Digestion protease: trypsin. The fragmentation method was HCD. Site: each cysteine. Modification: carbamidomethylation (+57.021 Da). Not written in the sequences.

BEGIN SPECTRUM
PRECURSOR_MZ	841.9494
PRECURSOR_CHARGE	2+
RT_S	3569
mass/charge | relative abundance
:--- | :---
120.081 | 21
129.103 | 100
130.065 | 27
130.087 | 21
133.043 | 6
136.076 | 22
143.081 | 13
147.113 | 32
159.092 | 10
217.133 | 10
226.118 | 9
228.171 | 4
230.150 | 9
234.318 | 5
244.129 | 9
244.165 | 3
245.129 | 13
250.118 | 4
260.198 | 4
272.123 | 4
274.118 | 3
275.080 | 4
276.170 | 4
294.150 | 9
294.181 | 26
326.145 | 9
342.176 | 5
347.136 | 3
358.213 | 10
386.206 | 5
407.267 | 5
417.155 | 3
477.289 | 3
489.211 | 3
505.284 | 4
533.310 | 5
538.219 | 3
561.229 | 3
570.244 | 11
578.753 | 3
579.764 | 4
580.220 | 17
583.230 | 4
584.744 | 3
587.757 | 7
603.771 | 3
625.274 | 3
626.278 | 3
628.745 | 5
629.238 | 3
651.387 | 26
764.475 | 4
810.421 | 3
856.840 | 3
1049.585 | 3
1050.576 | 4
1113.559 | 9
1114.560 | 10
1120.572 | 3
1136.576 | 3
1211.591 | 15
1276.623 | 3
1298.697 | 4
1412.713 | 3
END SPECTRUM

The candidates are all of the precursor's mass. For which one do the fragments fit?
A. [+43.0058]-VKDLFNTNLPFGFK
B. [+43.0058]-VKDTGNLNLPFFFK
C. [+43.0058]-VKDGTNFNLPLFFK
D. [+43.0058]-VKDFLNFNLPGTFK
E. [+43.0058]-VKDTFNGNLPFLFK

E
Matched b and y ions per candidate: 5 for A, 5 for B, 7 for C, 5 for D and 10 for E.

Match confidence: high, 99%
Ion assignments: Imm-F at 120.081, y1-H2O+ at 129.103, y1-NH3+ at 130.087, b1+ at 143.081, y1+ at 147.113, y2-H2O+ at 276.170, y2+ at 294.181, a3+ at 358.213, b3+ at 386.206, y3+ at 407.267, internal PFLF at 505.284, y5+ at 651.387, y6+ at 764.475, y9+ at 1049.585, b11+ at 1276.623, y12+ at 1412.713